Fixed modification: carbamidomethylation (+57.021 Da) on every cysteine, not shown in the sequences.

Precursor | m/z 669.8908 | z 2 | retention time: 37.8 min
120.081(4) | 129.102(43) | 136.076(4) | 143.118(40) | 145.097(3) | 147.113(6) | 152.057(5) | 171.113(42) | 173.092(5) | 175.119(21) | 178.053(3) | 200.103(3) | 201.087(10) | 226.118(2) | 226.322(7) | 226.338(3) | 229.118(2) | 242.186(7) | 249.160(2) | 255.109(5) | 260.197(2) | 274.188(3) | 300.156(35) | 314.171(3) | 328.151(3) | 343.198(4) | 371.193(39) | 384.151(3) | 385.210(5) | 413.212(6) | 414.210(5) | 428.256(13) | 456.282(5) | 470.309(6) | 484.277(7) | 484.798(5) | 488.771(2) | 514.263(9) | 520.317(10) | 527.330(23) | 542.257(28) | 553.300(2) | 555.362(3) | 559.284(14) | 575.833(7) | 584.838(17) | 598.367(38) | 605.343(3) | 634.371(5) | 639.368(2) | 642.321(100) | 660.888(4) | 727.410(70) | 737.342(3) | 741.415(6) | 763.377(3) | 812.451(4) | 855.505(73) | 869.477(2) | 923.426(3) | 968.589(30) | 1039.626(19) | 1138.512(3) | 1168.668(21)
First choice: AVEALKEAGPVVR (prob. 0.99)
Modified residues: none
Elemental formula: C59H103N17O18
Bonds covered: 11 of 12
Source protein: Disks large homolog 3 (Dlg3, Q62936)
Protein positions: 217-229
Species: Rattus norvegicus
Precursor neutral mass: 1337.767 Da
Stretches of unproven order: P10-V11
Fragment ions: 855.505 y_8+; 727.410 y_7+; 171.113 b_2+; 143.118 a_2+; 371.193 b_4+; 598.367 y_6+; 300.156 b_3+; 968.589 y_9+; 527.330 y_5+; 175.119 y_1+; 1168.668 y_11+; 1039.626 y_10+; 584.838 y_11++; 428.256 y_8++; 201.087 int EA; 520.317 y_10++; 575.833 y_11-H2O++; 242.186 int LK; 484.277 b_5+; 741.415 b_7+; 470.309 y_4+; 634.371 y_12++; 173.092 int EA-CO; 484.798 y_9++; 456.282 a_5+; 812.451 b_8+; 660.888 precursor-H2O++; 343.198 a_4+; 314.171 int EAL; 274.188 y_2+; 229.118 int VE; 869.477 b_9+; 226.118 int AGP

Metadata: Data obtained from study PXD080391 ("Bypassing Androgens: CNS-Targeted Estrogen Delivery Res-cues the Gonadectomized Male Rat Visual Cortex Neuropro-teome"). The specimen is from Rattus norvegicus. Recorded for this sample: strain: Brown Norway; material: visual cortex. Proteins were cut into peptides with trypsin. Run on Orbitrap Exploris 480.